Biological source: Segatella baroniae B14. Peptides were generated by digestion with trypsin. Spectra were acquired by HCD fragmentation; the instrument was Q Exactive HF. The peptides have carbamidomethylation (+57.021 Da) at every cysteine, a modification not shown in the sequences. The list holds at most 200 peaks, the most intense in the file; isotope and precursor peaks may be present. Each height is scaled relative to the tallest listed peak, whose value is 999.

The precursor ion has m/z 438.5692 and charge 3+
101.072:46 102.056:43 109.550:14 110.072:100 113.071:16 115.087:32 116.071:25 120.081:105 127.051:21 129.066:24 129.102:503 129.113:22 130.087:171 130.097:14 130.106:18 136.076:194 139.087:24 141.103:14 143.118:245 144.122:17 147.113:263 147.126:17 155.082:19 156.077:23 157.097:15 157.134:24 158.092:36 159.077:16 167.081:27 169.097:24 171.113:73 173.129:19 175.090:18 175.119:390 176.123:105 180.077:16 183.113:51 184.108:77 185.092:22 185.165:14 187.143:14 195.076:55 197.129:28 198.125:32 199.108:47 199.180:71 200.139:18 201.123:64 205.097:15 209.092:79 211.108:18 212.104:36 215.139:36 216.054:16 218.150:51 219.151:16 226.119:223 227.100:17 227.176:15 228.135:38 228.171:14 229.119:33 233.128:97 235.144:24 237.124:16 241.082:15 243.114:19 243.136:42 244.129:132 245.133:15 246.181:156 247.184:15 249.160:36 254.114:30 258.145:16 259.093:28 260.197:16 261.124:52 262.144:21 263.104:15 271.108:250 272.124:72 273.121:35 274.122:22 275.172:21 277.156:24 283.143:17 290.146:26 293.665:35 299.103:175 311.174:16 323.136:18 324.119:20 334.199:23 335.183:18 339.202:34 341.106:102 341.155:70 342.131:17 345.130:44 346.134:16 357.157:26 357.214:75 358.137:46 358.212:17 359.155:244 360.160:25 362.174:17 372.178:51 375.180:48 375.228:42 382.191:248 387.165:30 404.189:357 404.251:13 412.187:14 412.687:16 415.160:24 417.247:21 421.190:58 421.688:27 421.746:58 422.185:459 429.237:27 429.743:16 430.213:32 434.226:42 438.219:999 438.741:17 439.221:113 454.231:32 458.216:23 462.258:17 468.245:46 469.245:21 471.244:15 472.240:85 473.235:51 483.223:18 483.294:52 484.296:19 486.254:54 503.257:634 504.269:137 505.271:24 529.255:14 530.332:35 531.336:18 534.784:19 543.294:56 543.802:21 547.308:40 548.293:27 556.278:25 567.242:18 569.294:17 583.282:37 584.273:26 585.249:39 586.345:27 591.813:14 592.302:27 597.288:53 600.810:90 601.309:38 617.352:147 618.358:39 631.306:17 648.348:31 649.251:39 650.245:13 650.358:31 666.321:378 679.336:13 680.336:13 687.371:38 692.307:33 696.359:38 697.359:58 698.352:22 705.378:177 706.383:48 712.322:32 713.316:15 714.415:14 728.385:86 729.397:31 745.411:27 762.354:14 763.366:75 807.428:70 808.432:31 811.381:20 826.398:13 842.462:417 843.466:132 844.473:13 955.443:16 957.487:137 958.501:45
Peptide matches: {"IDKDPQLEEVK": "99%"}
Chemical formula: C57H96N14O21
Monoisotopic mass: 1312.6874 Da
Precursor mass error: -1.3 ppm
Backbone bonds with an ion: 10 of 10
Taxon: Segatella baroniae
Order not shown by the fragments: none
Fragment annotation: 101.072: immonium Q, 102.056: immonium E, 129.102: y1-18, 130.087: y1-17, 147.113: y1, 201.123: a2, 211.108: b2-18, 228.171: y2-18, 229.119: b2, 246.181: y2, 247.184: y2 13C, 339.202: b3-18, 357.214: b3, 359.155: internal DKD, 360.160: internal DKD 13C, 372.178: internal LEE, 375.228: y3, 454.231: b4-18, 468.245: internal PQLE, 469.245: internal KDPQ, 471.244: internal LEEV, 472.240: b4, 486.254: y4-18, 504.269: y4, 505.271: y4 13C, 534.784: y9-17(2+), 543.294: y9(2+), 569.294: b5, 591.813: y10-18(2+), 592.302: y10-17(2+), 597.288: internal PQLEE, 600.810: y10(2+), 601.309: y10(2+) 13C, 617.352: y5, 618.358: y5 13C, 679.336: b6-18, 696.359: internal PQLEEV, 697.359: b6, 728.385: y6-17, 745.411: y6, 842.462: y7, 843.466: y7 13C, 844.473: y7 13C2, 957.487: y8